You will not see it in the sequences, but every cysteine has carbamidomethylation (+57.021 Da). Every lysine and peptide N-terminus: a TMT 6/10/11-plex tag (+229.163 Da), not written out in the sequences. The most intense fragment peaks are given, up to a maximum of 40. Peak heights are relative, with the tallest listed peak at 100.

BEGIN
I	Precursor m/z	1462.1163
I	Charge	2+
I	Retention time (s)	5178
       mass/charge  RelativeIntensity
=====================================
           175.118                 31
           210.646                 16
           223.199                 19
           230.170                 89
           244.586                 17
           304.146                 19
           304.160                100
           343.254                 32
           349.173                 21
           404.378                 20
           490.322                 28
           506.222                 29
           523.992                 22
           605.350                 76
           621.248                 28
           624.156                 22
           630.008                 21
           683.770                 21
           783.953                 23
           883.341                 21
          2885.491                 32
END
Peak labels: {"y1 +R": 175.12, "y2 +E": 304.16, "y4 +SD": 506.22, "y5 +D": 621.25, "y7 +FD": 883.34, "b1 +L": 343.25, "b2 +F": 490.32, "b3 +D": 605.35, "tag ion": 230.17}
Candidate peptides:
1. LFDEEEDS(+79.97)S(+79.97)EKLFDDSDER	highly likely, 90%
Chemical formula: C112[13C]8H183N25[15N]2O53P2; Share of listed intensity explained: 63%; Bond coverage: 8 of 18; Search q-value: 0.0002

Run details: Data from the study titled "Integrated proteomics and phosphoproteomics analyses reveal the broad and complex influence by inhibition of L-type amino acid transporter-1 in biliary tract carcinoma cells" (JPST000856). Biological source: Homo sapiens. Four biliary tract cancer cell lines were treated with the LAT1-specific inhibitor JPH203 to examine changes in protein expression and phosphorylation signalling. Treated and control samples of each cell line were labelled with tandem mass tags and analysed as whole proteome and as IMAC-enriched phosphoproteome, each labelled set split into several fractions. Sample conditions: strain: HuCCT1; material: biliary tract cancer cells; extract: IMAC phosphopeptide enrichment. Digest: trypsin. The experiment used Q Exactive as its mass spectrometer.